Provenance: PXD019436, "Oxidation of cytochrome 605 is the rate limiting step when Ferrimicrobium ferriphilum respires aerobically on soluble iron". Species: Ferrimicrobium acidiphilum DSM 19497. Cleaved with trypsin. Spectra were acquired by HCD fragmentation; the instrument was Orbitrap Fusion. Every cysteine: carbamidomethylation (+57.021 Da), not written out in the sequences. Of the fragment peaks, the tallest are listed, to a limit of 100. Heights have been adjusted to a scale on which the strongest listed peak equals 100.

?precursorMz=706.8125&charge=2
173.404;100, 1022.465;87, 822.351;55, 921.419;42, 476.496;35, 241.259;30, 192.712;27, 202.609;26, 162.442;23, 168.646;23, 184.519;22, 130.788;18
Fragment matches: y_8 = 822.351; y_9 = 921.419; y_10 = 1022.465
Leading candidate: GEGFTVESTGDADK, 60%